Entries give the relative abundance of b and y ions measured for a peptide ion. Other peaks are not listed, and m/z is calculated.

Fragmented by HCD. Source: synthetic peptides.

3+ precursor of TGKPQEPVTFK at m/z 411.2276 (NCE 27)
147.113 <22> = y1
159.076 <10> = b2
256.645 <5> = b5++
287.171 <5> = b3
294.181 <21> = y2
296.179 <57> = y5++
321.166 <10> = b6++
369.693 <10> = b7++
384.224 <2> = b4
395.229 <50> = y3
473.256 <99> = y8++
494.297 <23> = y4
512.283 <27> = b5
537.303 <16> = y9++
565.814 <64> = y10++
591.350 <100> = y5
641.325 <20> = b6
720.393 <13> = y6
837.446 <3> = b8
848.451 <5> = y7
938.494 <1> = b9
945.504 <38> = y8

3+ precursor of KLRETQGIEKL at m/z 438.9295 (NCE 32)
132.102 <100> = y1
260.197 <86> = y2
264.169 <5> = b4++
314.692 <27> = b5++
378.722 <18> = b6++
389.239 <41> = y3
398.287 <9> = b3
407.233 <50> = b7++
463.775 <59> = b8++
502.324 <9> = y4
527.330 <9> = b4
528.296 <64> = b9++
537.301 <55> = y9++
559.345 <55> = y5
592.343 <23> = b10++
593.843 <95> = y10++
756.436 <14> = b6
813.458 <50> = b7
926.542 <27> = b8
1055.584 <36> = b9

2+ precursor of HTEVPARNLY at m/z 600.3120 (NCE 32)
182.081 <14> = y1
239.114 <52> = b2
368.156 <14> = b3
453.233 <4> = b8++
467.225 <15> = b4
509.775 <12> = b9++
565.309 <3> = y4
636.346 <3> = y5
733.399 <100> = y6
832.468 <45> = y7
961.510 <84> = y8
1018.543 <4> = b9
1062.558 <85> = y9

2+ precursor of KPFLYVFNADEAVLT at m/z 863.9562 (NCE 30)
120.066 <12> = y1
226.155 <14> = b2
233.150 <70> = y2
373.223 <5> = b3
486.307 <28> = b4
505.279 <7> = b8++
540.797 <11> = b9++
598.311 <57> = b10++
649.371 <37> = b5
662.832 <76> = b11++
698.351 <46> = b12++
747.885 <4> = b13++
748.439 <53> = b6
895.508 <29> = b7
1009.551 <22> = b8
1080.588 <23> = b9
1195.615 <31> = b10
1324.657 <29> = b11
1395.694 <100> = b12
1494.763 <49> = b13

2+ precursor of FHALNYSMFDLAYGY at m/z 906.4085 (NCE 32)
182.081 <78> = y1
239.103 <100> = y2
285.135 <40> = b2
356.172 <43> = b3
402.166 <72> = y3
417.201 <6> = b7++
469.256 <20> = b4
473.203 <9> = y4
482.721 <6> = b8++
556.255 <6> = b9++
583.299 <27> = b5
586.287 <2> = y5
613.769 <42> = b10++
670.311 <10> = b11++
705.829 <4> = b12++
746.362 <40> = b6
833.394 <28> = b7
964.435 <36> = b8
1111.503 <15> = b9
1226.530 <77> = b10
1339.614 <25> = b11
1410.651 <54> = b12
1573.714 <3> = b13

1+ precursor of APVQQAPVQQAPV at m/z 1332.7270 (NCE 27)
215.139 <3> = y2
268.166 <1> = b3
396.224 <11> = b4
414.235 <2> = y4
524.283 <100> = b5
542.293 <4> = y5
595.320 <87> = b6
692.373 <5> = b7
738.414 <54> = y7
791.441 <27> = b8
809.452 <18> = y8
919.500 <22> = b9
937.510 <3> = y9
1047.558 <37> = b10
1065.569 <3> = y10
1118.595 <70> = b11

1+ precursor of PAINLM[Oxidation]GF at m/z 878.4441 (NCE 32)
166.086 <4> = y1
169.097 <51> = b2
282.181 <34> = b3
370.143 <33> = y3
396.224 <100> = b4
483.227 <7> = y4
509.308 <51> = b5
597.270 <4> = y5
656.344 <11> = b6